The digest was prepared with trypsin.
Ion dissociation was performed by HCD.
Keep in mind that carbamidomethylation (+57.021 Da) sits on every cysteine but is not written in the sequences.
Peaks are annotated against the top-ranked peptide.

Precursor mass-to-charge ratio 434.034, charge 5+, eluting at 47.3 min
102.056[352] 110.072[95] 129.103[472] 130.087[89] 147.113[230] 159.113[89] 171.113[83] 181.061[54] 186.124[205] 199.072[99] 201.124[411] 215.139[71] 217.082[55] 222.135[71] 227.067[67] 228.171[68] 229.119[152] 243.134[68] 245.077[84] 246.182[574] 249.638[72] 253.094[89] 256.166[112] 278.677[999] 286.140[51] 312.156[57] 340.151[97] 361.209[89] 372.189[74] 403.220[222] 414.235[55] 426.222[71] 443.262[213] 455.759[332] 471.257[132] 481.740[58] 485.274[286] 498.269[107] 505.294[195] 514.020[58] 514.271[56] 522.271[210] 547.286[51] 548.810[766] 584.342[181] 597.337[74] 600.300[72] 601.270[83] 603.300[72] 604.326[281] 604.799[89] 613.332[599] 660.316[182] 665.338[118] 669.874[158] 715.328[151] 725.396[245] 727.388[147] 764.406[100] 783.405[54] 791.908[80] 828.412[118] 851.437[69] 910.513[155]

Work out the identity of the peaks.
147.113 [y1 +K], 246.182 [y2 +V], 361.209 [y3 +D], 498.269 [y4 +H], 249.638 [y4++], 597.337 [y5 +V], 725.396 [y7 +GA], 910.513 [y9 +GK], 455.759 [y9++], 505.294 [y10++ +V], 548.810 [y11++ +S], 613.332 [y12++ +E], 669.874 [y13++ +L], 727.388 [y14++ +D], 791.908 [y15++ +E], 171.113 [b2 +LG], 414.235 [b4 +KD], 485.274 [b5 +A], 584.342 [b6 +V], 828.412 [b8 +ED], 471.257 [b9++ +L], 129.103 [y1-H2O], 130.087 [y1-NH3], 228.171 [y2-H2O], 604.326 [y12-H2O++], 186.124 [GK internal], 199.072 [ES-H2O internal], 201.124 [VE-CO internal], 215.139 [LE-CO internal], 217.082 [ES internal], 227.067 [ED-H2O internal], 229.119 [VE internal], 243.134 [LE internal], 245.077 [ED internal], 253.094 [HD internal], 286.140 [DAV internal], 372.189 [GKDA internal], 102.056 [imm E], 110.072 [imm H]

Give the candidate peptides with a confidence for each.
1) LGKDAVEDLESVGKGAVHDVK | confident